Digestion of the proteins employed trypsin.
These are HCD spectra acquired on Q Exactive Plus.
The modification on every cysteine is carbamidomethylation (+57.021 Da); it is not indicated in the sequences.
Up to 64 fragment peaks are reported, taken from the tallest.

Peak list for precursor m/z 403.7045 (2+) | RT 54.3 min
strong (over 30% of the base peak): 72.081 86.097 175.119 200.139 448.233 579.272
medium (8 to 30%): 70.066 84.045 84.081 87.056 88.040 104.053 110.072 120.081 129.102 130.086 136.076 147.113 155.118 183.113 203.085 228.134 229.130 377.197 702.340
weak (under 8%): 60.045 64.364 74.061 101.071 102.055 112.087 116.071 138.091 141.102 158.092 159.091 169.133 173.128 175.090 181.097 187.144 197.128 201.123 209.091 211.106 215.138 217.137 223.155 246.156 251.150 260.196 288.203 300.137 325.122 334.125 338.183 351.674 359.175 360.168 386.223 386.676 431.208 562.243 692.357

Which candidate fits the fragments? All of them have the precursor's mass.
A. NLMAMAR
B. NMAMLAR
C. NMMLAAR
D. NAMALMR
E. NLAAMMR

The answer is A. Count the b and y ions that match: 8 for A, 3 for B, 3 for C, 2 for D and 4 for E.

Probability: 0.99
Fragment assignments: imm L/I = 86.097 | a1+ = 87.056 | imm M = 104.053 | imm R-NH3 = 112.087 | y1-NH3+ = 158.092 | int. MA-CO = 175.090 | y1+ = 175.119 | a2+ = 200.139 | int. MA = 203.085 | b2-NH3+ = 211.106 | b2+ = 228.134 | y2-NH3+ = 229.130 | y2+ = 246.156 | int. MAM = 334.125 | b3+ = 359.175 | y3-NH3+ = 360.168 | y3+ = 377.197 | y4-NH3+ = 431.208 | y4+ = 448.233 | y5-NH3+ = 562.243 | y5+ = 579.272 | y6+ = 692.357